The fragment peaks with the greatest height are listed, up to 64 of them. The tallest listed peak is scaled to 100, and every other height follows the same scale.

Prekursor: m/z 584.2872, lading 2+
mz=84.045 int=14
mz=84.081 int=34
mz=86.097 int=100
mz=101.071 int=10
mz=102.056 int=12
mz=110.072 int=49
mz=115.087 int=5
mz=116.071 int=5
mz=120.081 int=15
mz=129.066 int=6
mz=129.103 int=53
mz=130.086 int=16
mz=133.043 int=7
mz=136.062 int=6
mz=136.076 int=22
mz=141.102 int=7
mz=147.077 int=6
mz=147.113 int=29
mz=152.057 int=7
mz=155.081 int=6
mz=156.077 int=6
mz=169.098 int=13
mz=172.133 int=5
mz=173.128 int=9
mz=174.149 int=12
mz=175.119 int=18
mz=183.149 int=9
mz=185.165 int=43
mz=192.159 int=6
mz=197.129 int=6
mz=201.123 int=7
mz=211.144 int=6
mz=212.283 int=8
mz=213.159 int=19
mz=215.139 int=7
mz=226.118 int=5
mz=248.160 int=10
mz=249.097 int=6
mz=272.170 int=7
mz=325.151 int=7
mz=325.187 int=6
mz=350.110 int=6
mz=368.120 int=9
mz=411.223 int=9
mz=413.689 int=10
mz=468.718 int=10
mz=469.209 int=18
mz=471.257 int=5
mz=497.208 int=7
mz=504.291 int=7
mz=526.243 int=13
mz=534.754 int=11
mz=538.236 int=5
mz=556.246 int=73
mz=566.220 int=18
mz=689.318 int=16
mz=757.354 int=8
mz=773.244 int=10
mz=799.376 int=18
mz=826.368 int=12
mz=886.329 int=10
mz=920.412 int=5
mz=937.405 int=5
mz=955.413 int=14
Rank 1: VLEHYN(deam)YTK - 99%
PTMs: deamidation on N6
Calculated mass: 1166.5608 Da
Mass error: -0.8 ppm
Share of listed intensity explained: 56%
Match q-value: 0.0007
Observed mass: 1166.560 Da
Stretches of unproven order: none
Assigned peaks:
84.045	imm E-H2O
84.081	imm K-NH3
86.097	imm L/I
102.056	imm E
110.072	imm H
129.103	y1-H2O
130.086	y1-NH3
136.076	imm Y
147.113	y1
185.165	a2
213.159	b2
248.160	y2
411.223	y3
413.689	y6(2+)
469.209	y7-H2O(2+)
526.243	y4
534.754	y8(2+)
689.318	y5
757.354	b6
826.368	y6
920.412	b7
937.405	y7-H2O
955.413	y7

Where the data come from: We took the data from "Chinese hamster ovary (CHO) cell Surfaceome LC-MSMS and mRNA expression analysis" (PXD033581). The sample material stems from Cricetulus griseus. Recorded for this sample: strain: CHO cells; material: cells; extract: cell surface capture N-glycopeptides (biotin hydrazide, streptavidin, PNGaseF release). For digestion, trypsin was used. Tandem mass spectra were obtained on Q Exactive HF-X.